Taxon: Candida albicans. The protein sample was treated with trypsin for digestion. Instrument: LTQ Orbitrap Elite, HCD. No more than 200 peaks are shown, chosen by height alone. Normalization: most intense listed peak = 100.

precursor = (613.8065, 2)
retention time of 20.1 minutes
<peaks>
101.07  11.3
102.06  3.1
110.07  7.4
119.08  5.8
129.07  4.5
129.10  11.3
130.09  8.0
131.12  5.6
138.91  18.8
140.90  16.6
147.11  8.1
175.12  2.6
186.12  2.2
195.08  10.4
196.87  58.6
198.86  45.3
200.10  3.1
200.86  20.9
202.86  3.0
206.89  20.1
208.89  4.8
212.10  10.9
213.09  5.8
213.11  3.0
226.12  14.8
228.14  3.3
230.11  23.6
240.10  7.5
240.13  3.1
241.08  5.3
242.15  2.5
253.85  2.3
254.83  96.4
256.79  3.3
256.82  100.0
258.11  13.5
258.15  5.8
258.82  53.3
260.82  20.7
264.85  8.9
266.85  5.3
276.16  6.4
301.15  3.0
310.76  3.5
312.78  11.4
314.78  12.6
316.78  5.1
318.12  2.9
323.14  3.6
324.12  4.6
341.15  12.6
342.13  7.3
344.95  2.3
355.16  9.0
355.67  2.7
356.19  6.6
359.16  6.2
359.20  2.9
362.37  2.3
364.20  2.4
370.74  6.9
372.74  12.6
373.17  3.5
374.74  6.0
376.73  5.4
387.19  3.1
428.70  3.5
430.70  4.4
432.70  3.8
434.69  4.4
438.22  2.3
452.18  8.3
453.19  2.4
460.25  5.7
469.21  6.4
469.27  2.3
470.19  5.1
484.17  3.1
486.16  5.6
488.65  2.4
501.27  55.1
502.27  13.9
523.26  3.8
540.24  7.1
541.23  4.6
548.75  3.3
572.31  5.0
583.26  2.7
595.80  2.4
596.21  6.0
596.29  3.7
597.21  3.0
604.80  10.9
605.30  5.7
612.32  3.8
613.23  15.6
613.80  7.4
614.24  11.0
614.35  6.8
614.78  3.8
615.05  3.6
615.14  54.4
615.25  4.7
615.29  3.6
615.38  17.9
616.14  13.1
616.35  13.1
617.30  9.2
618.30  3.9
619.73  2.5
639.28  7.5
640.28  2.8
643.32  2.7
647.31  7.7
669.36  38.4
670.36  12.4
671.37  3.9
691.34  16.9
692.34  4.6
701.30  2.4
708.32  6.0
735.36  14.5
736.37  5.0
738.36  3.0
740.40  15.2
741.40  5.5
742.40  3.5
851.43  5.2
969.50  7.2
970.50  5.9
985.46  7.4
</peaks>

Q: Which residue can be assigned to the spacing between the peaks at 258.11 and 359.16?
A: Delta = 101.05; match: threonine (T) (residue mass 101.05).

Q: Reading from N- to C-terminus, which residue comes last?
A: Lysine, i.e. K.

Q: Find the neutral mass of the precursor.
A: From (m/z − 1.00728) × 2 we get 1225.598 Da.

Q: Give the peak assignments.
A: a1 (101.07), imm E (102.06), y1-18 (129.10), y1-17 (130.09), y1 (147.11), a2 (230.11), b2-18 (240.10), int. APA (240.13), b2-17 (241.08), b2 (258.11), y2-18 (258.15), y2 (276.16), int. TQA (301.15), b3-18 (341.15), b3-17 (342.13), int. PQE (355.16), b3 (359.16), y3-17 (387.19), b4-18 (469.21), b4-17 (470.19), y4 (501.27), y4 M+1 (502.27), b5-18 (540.24), b5-17 (541.23), y5 (572.31), prec-18^2 (604.80), prec-18^2 M+1 (605.30), y6 (669.36), y6 M+1 (670.36), y6 M+2 (671.37), y7 (740.40), y7 M+1 (741.40), y7 M+2 (742.40), y8-17 (851.43), y9 (969.50), y9 M+1 (970.50)

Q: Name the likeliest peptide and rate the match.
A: QETQAPAPQEK
Confidence: 99%